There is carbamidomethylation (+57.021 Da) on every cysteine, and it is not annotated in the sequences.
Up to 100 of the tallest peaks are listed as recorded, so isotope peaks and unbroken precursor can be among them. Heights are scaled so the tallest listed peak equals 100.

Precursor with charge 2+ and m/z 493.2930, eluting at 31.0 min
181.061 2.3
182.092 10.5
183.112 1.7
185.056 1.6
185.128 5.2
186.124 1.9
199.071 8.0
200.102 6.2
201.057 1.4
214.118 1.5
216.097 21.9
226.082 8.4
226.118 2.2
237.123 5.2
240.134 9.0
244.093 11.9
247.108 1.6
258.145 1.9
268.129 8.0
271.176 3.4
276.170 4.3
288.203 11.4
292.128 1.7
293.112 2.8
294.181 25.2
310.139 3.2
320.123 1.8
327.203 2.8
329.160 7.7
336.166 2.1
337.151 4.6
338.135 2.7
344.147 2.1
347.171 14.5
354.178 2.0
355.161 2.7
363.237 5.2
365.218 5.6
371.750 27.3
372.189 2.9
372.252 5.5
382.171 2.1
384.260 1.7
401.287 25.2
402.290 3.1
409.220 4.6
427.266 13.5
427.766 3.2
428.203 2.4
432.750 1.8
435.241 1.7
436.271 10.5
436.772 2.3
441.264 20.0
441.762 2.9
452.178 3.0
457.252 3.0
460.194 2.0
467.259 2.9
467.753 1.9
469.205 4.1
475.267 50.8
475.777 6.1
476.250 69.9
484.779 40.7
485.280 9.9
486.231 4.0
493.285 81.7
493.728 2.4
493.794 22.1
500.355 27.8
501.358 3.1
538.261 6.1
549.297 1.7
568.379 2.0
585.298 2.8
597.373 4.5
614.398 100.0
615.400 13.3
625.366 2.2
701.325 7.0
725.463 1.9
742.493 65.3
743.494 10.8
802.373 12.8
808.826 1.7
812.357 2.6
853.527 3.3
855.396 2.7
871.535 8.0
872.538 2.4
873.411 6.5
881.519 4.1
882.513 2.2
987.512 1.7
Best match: NEKNVLIR
ID confidence: firm
Also possible: none in contention
Modifications: none
Elemental formula: C42H76N14O13
Theoretical neutral mass: 984.5716 Da
Intensity explained: 51%
Backbone bonds with an ion: 6 of 7
Peptide ends: one end was not made by the enzyme
Order not fixed by the main ion series: I7-R8
Annotated peaks: 186.124 internal NV-CO, 214.118 internal NV, 216.097 a2, 226.082 b2-H2O, 240.134 internal EK-H2O, 244.093 b2, 258.145 internal EK, 271.176 y2-NH3, 288.203 y2, 327.203 internal NVL, 354.178 b3-H2O, 355.161 b3-NH3, 363.237 y6-NH3++, 371.750 y6++, 372.189 b3, 372.252 y6++ iso1, 384.260 y3-NH3, 401.287 y3, 402.290 y3 iso1, 427.266 y7-H2O++, 427.766 y7-H2O++ iso1, 436.271 y7++, 436.772 y7++ iso1, 469.205 b4-NH3, 484.779 precursor-NH3++, 485.280 precursor-NH3++ iso1, 486.231 b4, 500.355 y4, 501.358 y4 iso1, 585.298 b5, 597.373 y5-NH3, 614.398 y5, 615.400 y5 iso1, 725.463 y6-NH3, 742.493 y6, 743.494 y6 iso1, 853.527 y7-H2O, 871.535 y7, 872.538 y7 iso1

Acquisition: Sample origin: Thermochaetoides thermophila. Sample details: material: purified mitochondrial complex I. The peptides result from digestion with trypsin. Instrument: Orbitrap Fusion Lumos, HCD.